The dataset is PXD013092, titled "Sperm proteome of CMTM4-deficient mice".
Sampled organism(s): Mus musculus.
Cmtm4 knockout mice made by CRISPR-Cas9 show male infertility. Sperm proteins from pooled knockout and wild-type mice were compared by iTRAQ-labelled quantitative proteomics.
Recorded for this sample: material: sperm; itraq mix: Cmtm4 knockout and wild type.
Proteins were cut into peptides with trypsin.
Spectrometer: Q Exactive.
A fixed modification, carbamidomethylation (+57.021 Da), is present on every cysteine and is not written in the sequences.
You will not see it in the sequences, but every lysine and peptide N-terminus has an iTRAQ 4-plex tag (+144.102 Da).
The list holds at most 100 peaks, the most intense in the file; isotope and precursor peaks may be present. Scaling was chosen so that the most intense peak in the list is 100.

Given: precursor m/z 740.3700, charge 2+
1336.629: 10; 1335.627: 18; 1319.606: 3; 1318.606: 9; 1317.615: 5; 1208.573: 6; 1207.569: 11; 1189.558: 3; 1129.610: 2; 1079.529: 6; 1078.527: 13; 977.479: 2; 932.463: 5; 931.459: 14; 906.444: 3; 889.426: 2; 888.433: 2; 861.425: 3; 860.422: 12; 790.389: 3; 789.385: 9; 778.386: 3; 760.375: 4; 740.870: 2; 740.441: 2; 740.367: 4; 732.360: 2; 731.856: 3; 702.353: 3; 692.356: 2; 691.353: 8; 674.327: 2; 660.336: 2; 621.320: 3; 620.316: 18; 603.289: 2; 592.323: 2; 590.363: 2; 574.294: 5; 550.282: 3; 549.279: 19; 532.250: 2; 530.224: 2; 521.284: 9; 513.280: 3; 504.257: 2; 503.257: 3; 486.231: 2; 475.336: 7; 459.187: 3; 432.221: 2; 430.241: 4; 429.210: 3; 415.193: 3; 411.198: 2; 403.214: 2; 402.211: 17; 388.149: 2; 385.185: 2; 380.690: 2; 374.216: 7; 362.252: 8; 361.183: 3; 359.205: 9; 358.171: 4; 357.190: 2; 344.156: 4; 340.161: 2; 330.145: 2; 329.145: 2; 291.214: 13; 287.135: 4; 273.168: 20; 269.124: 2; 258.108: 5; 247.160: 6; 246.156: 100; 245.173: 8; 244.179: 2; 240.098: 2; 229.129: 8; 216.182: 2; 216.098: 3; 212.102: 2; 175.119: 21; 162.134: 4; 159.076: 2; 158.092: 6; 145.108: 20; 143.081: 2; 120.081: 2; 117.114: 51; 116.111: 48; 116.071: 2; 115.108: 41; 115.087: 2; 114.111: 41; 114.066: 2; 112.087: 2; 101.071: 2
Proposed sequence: QEFAASQAAADAR (confidence 99%)
Modified residues: only the fixed ones; Monoisotopic mass: 1478.7236 Da; Mass error: +1.3 ppm; Cleavages seen: 12 of 12; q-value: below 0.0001; Order not shown by the fragments: none
Assigned peaks:
| m/z | ion |
|---|---|
| 246.16 | y2+ |
| 117.11 | reporter ion |
| 116.11 | reporter ion |
| 115.11 | reporter ion |
| 114.11 | reporter ion |
| 175.12 | y1+ |
| 145.11 | cleaved tag |
| 273.17 | b1+ |
| 549.28 | b3+ |
| 620.32 | b4+ |
| 402.21 | b2+ |
| 931.46 | y10+ |
| 1078.53 | y11+ |
| 860.42 | y9+ |
| 1207.57 | y12+ |
| 789.39 | y8+ |
| 521.28 | a3+ |
| 691.35 | b5+ |
| 229.13 | y2-NH3+ |
| 245.17 | a1+ |
| 374.22 | a2+ |
| 158.09 | y1-NH3+ |
| 1208.57 | y12+ iso1 |
| 247.16 | y2+ iso1 |
| 1079.53 | y11+ iso1 |
| 258.11 | int. AAD |
| 932.46 | y10+ iso1 |
| 574.29 | y6+ |
| 344.16 | y3-NH3+ |
| 287.14 | int. ASQ |
| 740.37 | p++ |
| 760.38 | b6-H2O+ |
| 358.17 | int. AASQ |
| 216.10 | int. SQ |
| 861.43 | y9+ iso1 |
| 702.35 | y7+ |
| 361.18 | y3+ |
| 731.86 | p-NH3++ |
| 778.39 | b6+ |
| 1189.56 | y12-H2O+ |
| 503.26 | y5+ |
| 621.32 | b4+ iso1 |
| 906.44 | b7+ |
| 415.19 | y4-NH3+ |
| 550.28 | b3+ iso1 |
| 790.39 | y8+ iso1 |
| 115.09 | int. AA-CO |
| 888.43 | b7-H2O+ |
| 603.29 | b4-NH3+ |
| 977.48 | b8+ |
| 432.22 | y4+ |
| 329.15 | int. AAAD |
| 120.08 | Imm-F |
| 592.32 | a4+ |
| 732.36 | p-NH3++ iso1 |
| 504.26 | y5+ iso1 |
| 385.19 | b2-NH3+ |
| 403.21 | b2+ iso1 |
| 112.09 | Imm-R-NH3 |
| 101.07 | Imm-Q |
| 143.08 | int. AA |
| 674.33 | b5-NH3+ |
| 159.08 | int. AS |
| 740.87 | p++ iso1 |
| 532.25 | b3-NH3+ |
| 486.23 | y5-NH3+ |
| 692.36 | b5+ iso1 |
| 269.12 | int. ASQ-H2O |